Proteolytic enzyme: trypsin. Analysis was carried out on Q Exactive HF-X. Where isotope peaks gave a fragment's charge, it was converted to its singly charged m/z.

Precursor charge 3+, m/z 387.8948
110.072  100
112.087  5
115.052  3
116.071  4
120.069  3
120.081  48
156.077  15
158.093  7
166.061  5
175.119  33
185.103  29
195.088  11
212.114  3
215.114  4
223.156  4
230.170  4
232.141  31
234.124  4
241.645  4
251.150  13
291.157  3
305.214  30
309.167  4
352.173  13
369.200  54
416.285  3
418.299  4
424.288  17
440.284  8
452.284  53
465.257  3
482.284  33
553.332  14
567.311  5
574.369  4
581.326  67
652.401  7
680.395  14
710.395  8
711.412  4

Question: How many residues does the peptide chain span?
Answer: Length: 7 residues.

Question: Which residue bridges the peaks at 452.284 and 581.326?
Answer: The gap equals 129.042 and corresponds to glutamate (E), which has a residue mass of 129.043.

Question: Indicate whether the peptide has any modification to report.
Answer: Yes, the peptide bears a TMTpro tag on the N-terminus.

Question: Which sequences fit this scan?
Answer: [TMTpro]-FEVLHGR (99%)

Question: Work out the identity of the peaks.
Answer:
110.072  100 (H immonium)
112.087  5 (R-NH3 immonium)
115.052  3 (?)
116.071  4 (?)
120.069  3 (?)
120.081  48 (F immonium)
156.077  15 (?)
158.093  7 (y1-NH3)
166.061  5 (?)
175.119  33 (y1)
185.103  29 (y3++)
195.088  11 (internal HG)
212.114  3 (?)
215.114  4 (y2-NH3)
223.156  4 (internal LH-CO)
230.170  4 (?)
232.141  31 (y2)
234.124  4 (?)
241.645  4 (y4++)
251.150  13 (internal LH)
291.157  3 (?)
305.214  30 (whole tag)
309.167  4 (?)
352.173  13 (y3-NH3)
369.200  54 (y3)
416.285  3 (?)
418.299  4 (?)
424.288  17 (a1)
440.284  8 (?)
452.284  53 (b1)
465.257  3 (y4-NH3)
482.284  33 (y4)
553.332  14 (a2)
567.311  5 (?)
574.369  4 (?)
581.326  67 (b2)
652.401  7 (a3)
680.395  14 (b3)
710.395  8 (y6)
711.412  4 (?)